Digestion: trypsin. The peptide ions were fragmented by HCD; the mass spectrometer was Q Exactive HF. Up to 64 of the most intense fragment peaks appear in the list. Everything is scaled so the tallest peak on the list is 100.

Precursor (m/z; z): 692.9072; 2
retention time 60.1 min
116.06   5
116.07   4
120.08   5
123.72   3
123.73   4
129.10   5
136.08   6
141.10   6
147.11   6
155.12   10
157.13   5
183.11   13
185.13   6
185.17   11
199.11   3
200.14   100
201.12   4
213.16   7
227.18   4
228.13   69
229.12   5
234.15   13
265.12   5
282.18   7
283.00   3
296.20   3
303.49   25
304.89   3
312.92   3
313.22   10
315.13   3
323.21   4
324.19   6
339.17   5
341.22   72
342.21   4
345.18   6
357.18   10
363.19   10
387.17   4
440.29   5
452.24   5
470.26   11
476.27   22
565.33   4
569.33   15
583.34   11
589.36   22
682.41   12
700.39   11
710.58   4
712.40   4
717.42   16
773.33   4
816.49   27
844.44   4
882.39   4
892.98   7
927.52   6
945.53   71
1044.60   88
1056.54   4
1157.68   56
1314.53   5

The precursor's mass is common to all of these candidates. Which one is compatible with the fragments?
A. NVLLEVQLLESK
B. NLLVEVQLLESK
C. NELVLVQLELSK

Candidate B, NLLVEVQLLESK. b and y ions with a match: 10 for A, 14 for B and 8 for C.

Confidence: 99%
Explained peaks: 147.11 (y1), 234.15 (y2), 363.19 (y3), 476.27 (y4), 589.36 (y5), 717.42 (y6), 816.49 (y7), 945.53 (y8), 1044.60 (y9), 1157.68 (y10), 228.13 (b2), 341.22 (b3), 440.29 (b4), 569.33 (b5), 129.10 (y1-18), 345.18 (y3-18), 700.39 (y6-17), 927.52 (y8-18), 323.21 (b3-18), 324.19 (b3-17), 200.14 (a2), 313.22 (a3), 185.17 (int. LV-28), 201.12 (int. VE-28), 213.16 (int. LV), 227.18 (int. LL), 229.12 (int. VE), 339.17 (int. EVQ-18), 357.18 (int. EVQ), 470.26 (int. EVQL)